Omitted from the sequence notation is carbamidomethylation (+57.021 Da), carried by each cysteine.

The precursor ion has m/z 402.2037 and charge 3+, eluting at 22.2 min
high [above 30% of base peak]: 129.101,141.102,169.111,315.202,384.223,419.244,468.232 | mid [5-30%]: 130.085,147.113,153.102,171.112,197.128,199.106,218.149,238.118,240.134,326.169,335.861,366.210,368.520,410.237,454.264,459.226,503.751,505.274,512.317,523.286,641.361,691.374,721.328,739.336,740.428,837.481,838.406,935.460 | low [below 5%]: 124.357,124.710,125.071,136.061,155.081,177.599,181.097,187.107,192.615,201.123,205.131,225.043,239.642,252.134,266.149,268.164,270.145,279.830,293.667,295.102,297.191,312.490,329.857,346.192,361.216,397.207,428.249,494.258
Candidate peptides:
- TPAPVEKS[Phospho]PAK 99%
Chemical formula: C50H86N13O19P
Monoisotopic mass: 1203.5901 Da
Bond coverage: 8 of 10
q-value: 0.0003
Protein: Histone H1.5 (H1-5, P16401)
Location: 11-21
Protein's organism: Homo sapiens
Neutral mass: 1203.589 Da
Order taken from the database: E6-S8
Fragment assignments: 129.10 -> y1-H2O; 130.09 -> y1-NH3; 147.11 -> y1; 171.11 -> a2; 181.10 -> b2-H2O; 192.62 -> y4-H3PO4 2+; 197.13 -> PV internal; 199.11 -> b2; 201.12 -> y2-NH3; 218.15 -> y2; 252.13 -> b3-H2O; 266.15 -> PAP internal; 268.16 -> APV internal; 270.15 -> b3; 297.19 -> y3-H2O; 312.49 -> y8 3+; 315.20 -> y3; 326.17 -> PVE internal; 368.52 -> y10 3+; 384.22 -> y4-H3PO4; 397.21 -> APVE internal; 419.24 -> y8-H3PO4 2+; 454.26 -> PVEK internal; 459.23 -> y8-H2O 2+; 468.23 -> y8 2+; 494.26 -> PAPVE internal; 503.75 -> y9 2+; 512.32 -> y5-H3PO4; 641.36 -> y6-H3PO4; 721.33 -> y6-H2O; 739.34 -> y6; 740.43 -> y7-H3PO4; 837.48 -> y8-H3PO4; 838.41 -> y7; 935.46 -> y8

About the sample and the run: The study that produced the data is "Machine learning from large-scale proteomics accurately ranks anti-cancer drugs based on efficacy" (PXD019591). Species: Homo sapiens. Sample conditions: material: cancer cell line. The digesting enzyme was trypsin. The spectra were recorded on Q Exactive Plus.